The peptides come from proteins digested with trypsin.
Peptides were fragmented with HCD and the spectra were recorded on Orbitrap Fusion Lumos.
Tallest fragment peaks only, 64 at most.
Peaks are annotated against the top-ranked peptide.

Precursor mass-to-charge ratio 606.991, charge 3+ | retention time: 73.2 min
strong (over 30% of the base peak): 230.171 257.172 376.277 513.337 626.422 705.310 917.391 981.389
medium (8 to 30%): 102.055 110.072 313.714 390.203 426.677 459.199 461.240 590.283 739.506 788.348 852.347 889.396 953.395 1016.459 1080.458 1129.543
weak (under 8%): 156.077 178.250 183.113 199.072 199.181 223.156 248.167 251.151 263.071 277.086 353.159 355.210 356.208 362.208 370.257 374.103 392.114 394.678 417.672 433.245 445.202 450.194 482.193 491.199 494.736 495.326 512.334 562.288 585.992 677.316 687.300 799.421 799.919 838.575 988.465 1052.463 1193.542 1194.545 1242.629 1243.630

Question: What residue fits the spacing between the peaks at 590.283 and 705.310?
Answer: It works out to 115.027, which fits aspartate (D) (residue mass 115.027).

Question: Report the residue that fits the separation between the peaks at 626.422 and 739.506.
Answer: With a residue mass of 113.084, leucine or isoleucine (L/I) matches the gap of 113.084.

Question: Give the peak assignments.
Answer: 376.28 = y1 +K(tmt); 513.34 = y2 +H; 257.17 = y2²⁺; 626.42 = y3 +L; 313.71 = y3²⁺; 739.51 = y4 +L; 370.26 = y4²⁺; 838.58 = y5 +V; 390.20 = b1 +(tmt)-C(cam); 461.24 = b2 +A; 590.28 = b3 +E; 705.31 = b4 +D; 852.35 = b5 +M(ox); 981.39 = b6 +E; 1080.46 = b7 +V; 1193.54 = b8 +L; 495.33 = y2-H2O; 687.30 = b4-H2O; 788.35 = b5-CH4SO; 917.39 = b6-CH4SO; 1016.46 = b7-CH4SO; 1129.54 = b8-CH4SO; 1242.63 = b9-CH4SO; 362.21 = a1; 433.25 = a2; 562.29 = a3; 677.32 = a4; 953.40 = a6; 1052.46 = a7; 223.16 = internal LH-CO; 251.15 = internal LH; 263.07 = internal DM(ox); 277.09 = internal M(ox)E; 374.10 = internal EDM(ox)-H2O; 392.11 = internal EDM(ox); 102.06 = immonium E; 110.07 = immonium H; 230.17 = cleaved tag; 1194.55 = b8 M+1

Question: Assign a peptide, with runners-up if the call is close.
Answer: (tmt)-C(cam)AEDM(ox)EVLLHK(tmt) (firm, 99%)

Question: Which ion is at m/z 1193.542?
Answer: Peak m/z 1193.542 -> b8: the first 8 residues (CAEDMEVL), charge 1+.

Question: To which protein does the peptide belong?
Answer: Protein tyrosine phosphatase (Dhaf_4829, B8FZ72), residues 129 to 139.